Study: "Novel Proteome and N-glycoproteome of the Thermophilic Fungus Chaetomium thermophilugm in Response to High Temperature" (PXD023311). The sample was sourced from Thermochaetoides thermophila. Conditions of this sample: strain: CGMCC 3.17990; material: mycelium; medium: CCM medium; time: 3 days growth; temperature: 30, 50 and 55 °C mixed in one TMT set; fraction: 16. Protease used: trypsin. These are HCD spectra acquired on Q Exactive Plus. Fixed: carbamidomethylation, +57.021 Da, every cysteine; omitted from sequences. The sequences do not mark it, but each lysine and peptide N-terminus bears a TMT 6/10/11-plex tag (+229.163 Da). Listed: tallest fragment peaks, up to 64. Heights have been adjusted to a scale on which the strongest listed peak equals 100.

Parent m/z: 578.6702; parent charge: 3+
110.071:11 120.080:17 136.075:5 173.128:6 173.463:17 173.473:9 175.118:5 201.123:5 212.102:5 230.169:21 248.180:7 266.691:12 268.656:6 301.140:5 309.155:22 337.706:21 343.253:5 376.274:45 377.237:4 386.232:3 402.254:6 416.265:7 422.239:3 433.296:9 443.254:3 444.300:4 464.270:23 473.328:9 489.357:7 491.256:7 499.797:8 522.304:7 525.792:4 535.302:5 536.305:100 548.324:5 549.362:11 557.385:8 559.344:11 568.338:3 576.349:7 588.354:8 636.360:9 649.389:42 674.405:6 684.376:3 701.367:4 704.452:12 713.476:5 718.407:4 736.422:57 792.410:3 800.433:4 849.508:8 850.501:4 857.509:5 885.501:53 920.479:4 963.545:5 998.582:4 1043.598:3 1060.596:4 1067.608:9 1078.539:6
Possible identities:
1. FSLPPNLSLCK (very high)
Mods: only the fixed ones | Precursor error: -3.7 ppm | Intensity explained: 64% | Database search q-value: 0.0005 | Protein: Kynurenine formamidase (CTHT_0015770, G0S228)
Ion assignments: imm(F) (120.08) | internal SL-CO (173.13) | internal SL (201.12) | internal PN (212.10) | cleaved tag (230.17) | y2++ (268.66) | internal PPN (309.16) | y1 (376.27) | b1 (377.24) | internal LPPN (422.24) | b2 (464.27) | y2 (536.31) | a3 (549.36) | b3-H2O (559.34) | y3 (649.39) | b4 (674.41) | y4-H2O (718.41) | y4 (736.42) | y5 (849.51) | a6 (857.51) | b6 (885.50) | y6 (963.55) | b7 (998.58) | y7 (1060.60) | b8-H2O (1067.61)